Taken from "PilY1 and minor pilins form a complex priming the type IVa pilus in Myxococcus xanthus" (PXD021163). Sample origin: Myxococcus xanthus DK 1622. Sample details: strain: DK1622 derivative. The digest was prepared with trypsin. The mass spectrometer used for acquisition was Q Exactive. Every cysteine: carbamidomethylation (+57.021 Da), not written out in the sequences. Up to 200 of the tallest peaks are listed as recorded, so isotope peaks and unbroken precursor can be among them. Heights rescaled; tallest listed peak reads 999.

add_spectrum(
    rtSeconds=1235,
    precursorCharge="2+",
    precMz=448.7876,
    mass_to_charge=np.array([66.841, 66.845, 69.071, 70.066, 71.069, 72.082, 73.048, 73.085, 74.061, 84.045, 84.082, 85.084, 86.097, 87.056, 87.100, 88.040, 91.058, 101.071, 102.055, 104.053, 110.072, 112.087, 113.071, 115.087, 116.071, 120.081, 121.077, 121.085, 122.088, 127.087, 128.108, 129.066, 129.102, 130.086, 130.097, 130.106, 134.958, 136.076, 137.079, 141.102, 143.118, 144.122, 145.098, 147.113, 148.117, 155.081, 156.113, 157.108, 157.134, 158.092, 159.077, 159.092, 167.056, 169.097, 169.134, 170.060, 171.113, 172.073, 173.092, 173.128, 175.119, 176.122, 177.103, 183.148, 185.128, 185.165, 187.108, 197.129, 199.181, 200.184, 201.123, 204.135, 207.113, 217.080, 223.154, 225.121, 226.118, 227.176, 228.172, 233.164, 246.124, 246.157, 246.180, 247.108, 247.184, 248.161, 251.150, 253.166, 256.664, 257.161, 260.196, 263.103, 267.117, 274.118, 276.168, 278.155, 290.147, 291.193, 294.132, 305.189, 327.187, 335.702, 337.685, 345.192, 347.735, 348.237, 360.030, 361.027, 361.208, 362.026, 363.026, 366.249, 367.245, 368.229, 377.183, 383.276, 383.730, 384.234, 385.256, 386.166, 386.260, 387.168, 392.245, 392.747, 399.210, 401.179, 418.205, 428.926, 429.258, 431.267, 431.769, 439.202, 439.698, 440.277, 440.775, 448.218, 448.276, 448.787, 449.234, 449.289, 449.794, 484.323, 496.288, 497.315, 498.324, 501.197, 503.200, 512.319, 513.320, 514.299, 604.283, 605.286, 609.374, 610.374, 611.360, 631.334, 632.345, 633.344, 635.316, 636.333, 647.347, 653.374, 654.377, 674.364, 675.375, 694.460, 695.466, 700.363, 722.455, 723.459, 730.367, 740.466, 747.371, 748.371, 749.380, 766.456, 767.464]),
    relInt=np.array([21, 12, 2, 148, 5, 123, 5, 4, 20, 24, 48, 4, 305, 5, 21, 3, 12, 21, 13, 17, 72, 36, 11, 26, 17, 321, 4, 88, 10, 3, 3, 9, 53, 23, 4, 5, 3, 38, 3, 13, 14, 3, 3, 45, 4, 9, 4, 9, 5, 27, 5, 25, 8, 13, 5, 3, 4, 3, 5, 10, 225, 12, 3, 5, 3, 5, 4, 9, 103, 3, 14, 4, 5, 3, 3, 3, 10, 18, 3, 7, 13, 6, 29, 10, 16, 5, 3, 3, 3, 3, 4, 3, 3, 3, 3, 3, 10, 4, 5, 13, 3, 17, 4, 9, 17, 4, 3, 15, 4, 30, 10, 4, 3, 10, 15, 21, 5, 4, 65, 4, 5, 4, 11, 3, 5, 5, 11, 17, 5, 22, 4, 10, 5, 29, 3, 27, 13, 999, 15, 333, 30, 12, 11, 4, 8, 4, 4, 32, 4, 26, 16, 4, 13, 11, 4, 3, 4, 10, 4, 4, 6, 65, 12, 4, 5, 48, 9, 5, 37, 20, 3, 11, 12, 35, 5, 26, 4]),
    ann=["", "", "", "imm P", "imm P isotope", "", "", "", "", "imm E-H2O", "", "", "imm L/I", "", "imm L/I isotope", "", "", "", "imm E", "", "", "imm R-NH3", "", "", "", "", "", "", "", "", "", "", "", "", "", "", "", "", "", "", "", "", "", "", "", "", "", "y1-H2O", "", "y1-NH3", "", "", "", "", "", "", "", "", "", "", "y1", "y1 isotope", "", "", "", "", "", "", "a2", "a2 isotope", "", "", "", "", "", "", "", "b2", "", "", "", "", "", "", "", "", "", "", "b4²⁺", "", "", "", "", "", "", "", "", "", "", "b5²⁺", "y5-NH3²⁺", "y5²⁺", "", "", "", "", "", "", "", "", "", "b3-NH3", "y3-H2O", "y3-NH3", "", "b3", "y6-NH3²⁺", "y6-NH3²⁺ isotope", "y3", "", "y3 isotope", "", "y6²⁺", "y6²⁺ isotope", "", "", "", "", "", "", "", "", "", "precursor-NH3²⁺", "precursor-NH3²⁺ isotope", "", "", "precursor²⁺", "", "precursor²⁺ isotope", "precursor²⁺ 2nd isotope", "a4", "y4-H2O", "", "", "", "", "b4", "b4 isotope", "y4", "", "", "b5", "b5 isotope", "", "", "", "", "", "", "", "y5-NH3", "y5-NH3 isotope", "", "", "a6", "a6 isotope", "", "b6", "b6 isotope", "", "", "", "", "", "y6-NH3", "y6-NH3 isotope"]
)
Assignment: LIREPLR (prob. 98%)
Modified residues: none; Calculated mass: 895.5603 Da; Precursor mass error: +0.3 ppm; Intensity explained: 61%; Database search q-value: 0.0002; Protein: Enoyl-CoA hydratase/isomerase family protein (MXAN_7157, Q1CWF3); Precursor neutral mass: 895.561 Da